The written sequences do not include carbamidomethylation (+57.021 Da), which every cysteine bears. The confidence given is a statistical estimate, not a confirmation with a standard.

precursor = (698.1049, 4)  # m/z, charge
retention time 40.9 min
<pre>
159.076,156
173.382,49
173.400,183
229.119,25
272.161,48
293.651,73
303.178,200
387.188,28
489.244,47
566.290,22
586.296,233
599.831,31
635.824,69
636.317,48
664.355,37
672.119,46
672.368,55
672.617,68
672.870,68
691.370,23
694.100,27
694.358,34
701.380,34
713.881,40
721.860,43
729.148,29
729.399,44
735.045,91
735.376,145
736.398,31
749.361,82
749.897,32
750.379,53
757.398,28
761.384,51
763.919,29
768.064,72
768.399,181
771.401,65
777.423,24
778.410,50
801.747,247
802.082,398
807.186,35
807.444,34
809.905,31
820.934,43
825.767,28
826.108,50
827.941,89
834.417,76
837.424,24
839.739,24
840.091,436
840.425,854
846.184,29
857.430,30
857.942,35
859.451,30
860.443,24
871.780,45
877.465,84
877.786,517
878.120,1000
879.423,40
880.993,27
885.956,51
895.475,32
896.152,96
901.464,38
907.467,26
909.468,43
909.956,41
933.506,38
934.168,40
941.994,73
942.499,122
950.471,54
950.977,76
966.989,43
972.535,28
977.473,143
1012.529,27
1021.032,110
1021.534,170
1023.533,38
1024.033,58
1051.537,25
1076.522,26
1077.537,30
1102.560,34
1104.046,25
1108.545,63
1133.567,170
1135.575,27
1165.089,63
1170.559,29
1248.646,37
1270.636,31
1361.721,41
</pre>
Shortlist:
1. SALDTVFRPLANAYHGVVQ[+0.9840]YPADQR, probability 98%
Modified residues: deamidation on Q19 | Molecular formula: C125H189N35O38 | Precursor error: -1.0 ppm | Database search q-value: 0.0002
Fragment annotation: 159.076 = b2; 272.161 = b3; 293.651 = y5++; 303.178 = y2; 387.188 = b4; 489.244 = y4; 586.296 = y5; 735.045 = y19+++; 735.376 = b20+++; 749.361 = y6; 768.064 = y20+++; 768.399 = y20+++ iso1; 801.747 = y21+++; 802.082 = y21+++ iso1; 840.091 = y22+++; 840.425 = y22+++ iso1; 857.430 = b16++; 877.786 = y23+++; 878.120 = y23+++ iso1; 901.464 = y24+++; 950.471 = y17++; 950.977 = y17++ iso1; 977.473 = y8; 1012.529 = b19-NH3++; 1021.032 = b19++; 1021.534 = b19++ iso1; 1102.560 = b20++; 1133.567 = y10; 1270.636 = y11

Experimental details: The sample is from Ferrimicrobium acidiphilum DSM 19497. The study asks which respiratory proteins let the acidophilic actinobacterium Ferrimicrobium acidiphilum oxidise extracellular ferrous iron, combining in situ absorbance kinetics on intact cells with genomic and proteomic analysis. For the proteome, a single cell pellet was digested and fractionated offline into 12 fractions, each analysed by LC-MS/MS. Recorded for this sample: run type: fraction series; strain: DSM 19497; material: cells; fraction: basic reverse phase fraction 03. Proteins were cut into peptides with trypsin. Acquisition details: instrument Orbitrap Fusion, fragmentation HCD.